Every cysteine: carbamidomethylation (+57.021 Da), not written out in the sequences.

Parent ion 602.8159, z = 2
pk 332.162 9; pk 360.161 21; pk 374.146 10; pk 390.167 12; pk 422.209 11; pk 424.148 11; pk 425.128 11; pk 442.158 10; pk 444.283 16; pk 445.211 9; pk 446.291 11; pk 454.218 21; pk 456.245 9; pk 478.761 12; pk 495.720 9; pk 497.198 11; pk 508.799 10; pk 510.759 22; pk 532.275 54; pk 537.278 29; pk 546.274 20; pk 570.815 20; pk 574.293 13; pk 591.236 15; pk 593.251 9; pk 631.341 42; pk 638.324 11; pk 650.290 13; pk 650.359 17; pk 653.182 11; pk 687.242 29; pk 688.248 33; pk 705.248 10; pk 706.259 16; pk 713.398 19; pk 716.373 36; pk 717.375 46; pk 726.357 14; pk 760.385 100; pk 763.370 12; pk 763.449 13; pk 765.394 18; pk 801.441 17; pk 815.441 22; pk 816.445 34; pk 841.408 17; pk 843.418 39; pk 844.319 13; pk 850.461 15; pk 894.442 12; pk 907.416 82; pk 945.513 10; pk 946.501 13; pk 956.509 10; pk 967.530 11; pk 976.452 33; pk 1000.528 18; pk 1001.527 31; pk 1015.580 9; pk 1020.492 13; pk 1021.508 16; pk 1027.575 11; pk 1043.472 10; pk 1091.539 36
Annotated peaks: y4 at 532.275, y5 +V at 631.341, y6 +E at 760.385, y7 +M(ox) at 907.416, y7(2+) at 454.218, y8 +I at 1020.492, y8(2+) at 510.759, y9 +A at 1091.539, y9(2+) at 546.274, b5 at 574.293, y7-CH4SO at 843.418, y7-H2O(2+) at 445.211, y8-CH4SO at 956.509, y9-H2O(2+) at 537.278, precursor-CH4SO(2+) at 570.815, int. AIM(ox) at 332.162, int. IM(ox)E at 390.167
Candidate: IAIM(ox)EVDLER
Posterior probability: 99%
Mods: oxidation on M4
Elemental formula: C51H89N13O18S
Monoisotopic mass: 1203.6169 Da
Error: +0.3 ppm
Backbone bonds with an ion: 6 of 9
Neutral mass: 1203.617 Da

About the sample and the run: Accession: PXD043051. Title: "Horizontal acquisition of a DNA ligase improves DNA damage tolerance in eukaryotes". Species: Adineta vaga. Sample conditions: material: whole animal soluble protein extract. Digested with trypsin. Acquired on timsTOF Pro.